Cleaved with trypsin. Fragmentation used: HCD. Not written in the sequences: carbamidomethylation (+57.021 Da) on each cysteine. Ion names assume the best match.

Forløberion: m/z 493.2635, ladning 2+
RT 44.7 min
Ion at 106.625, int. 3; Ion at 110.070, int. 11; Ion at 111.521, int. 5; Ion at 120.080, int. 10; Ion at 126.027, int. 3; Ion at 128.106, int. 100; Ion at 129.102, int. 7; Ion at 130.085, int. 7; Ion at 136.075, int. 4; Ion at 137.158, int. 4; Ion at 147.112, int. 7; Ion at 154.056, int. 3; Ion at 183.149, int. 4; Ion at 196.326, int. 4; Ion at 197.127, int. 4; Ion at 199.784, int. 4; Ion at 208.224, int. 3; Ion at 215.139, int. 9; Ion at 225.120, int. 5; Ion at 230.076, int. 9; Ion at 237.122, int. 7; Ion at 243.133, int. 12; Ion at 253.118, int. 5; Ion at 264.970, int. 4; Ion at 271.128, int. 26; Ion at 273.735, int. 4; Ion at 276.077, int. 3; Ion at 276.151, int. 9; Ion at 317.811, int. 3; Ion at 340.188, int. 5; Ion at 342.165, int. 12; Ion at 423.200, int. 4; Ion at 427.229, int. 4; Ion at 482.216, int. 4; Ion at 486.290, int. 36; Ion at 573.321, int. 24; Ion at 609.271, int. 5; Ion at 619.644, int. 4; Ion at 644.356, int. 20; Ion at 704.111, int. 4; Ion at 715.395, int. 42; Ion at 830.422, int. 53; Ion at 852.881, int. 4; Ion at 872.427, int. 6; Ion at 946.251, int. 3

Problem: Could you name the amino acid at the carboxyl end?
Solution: K, that is, lysine.

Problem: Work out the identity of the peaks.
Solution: 147.112 y1 +K | 276.151 y2 +E | 486.290 y4 +PL | 573.321 y5 +S | 644.356 y6 +A | 715.395 y7 +A | 830.422 y8 +D | 271.128 b2 +(ac)-ID | 342.165 b3 +A | 129.102 y1-H2O | 130.085 y1-NH3 | 253.118 b2-H2O | 128.106 a1 | 243.133 a2 | 340.188 internal PLE

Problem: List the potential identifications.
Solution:
#1 (ac)-IDAASPLEK (confidence 99%)

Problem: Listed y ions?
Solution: y1, y2, y4, y5, y6, y7 and y8.

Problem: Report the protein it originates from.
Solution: Alcohol dehydrogenase 1A (ADH1A, P07327), residues 161 to 169; the same sequence is also encoded elsewhere (other genes: 2).